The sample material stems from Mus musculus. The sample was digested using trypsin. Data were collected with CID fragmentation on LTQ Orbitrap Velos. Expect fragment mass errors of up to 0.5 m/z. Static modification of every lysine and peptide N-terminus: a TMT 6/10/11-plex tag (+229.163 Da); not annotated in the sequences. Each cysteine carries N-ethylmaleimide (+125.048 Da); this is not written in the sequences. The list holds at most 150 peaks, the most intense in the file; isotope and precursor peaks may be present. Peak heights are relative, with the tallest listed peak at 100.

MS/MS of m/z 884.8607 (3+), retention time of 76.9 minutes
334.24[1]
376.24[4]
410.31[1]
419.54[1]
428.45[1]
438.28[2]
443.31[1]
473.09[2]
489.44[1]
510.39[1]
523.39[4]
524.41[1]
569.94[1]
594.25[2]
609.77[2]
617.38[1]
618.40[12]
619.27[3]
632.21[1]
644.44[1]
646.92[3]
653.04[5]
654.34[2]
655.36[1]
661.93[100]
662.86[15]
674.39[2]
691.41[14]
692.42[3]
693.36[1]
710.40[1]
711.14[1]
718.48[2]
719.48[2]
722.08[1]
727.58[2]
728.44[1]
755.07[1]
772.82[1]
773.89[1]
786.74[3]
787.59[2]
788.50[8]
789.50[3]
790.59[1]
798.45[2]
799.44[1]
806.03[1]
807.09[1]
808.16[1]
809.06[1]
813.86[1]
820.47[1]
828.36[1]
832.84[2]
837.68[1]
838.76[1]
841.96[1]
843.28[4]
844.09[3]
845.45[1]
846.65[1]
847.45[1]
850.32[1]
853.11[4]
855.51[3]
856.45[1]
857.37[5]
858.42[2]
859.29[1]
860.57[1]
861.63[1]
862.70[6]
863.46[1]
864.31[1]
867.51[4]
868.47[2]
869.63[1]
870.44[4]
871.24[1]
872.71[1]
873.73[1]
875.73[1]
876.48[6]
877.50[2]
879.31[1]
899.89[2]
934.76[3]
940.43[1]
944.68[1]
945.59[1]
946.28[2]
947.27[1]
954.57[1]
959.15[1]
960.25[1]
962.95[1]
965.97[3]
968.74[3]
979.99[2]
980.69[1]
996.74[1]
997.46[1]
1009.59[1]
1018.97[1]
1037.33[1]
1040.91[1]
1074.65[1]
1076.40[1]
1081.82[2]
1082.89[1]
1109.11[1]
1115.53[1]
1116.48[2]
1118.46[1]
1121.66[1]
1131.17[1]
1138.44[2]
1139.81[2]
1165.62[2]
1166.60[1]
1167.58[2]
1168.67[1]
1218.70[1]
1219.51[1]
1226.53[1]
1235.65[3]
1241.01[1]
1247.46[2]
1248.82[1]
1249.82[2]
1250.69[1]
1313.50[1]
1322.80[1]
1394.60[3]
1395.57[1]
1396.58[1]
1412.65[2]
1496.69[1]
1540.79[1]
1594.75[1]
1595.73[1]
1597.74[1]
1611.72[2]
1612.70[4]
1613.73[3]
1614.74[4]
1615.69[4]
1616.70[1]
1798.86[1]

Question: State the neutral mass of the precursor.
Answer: 2651.560 Da. Working: subtract the proton mass 1.00728 from the m/z, then multiply by 3.

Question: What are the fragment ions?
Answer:
ion	m/z
b10^2	843.28
y1	376.24
y6	968.74
b9^2	786.74
y5	855.51
y5 isotope	856.45

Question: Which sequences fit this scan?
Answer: EKIDQLQEELLHTQLK
Conf.: good, 95%

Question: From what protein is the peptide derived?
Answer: Dynamin-like GTPase OPA1, mitochondrial (Opa1, P58281), residues 213 to 228; number of other genes with the same peptide: 1.

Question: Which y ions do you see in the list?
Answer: y1, y5 and y6.

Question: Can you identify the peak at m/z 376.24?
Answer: mz=376.24; ion=y1; description=the last residue (K), charge 1+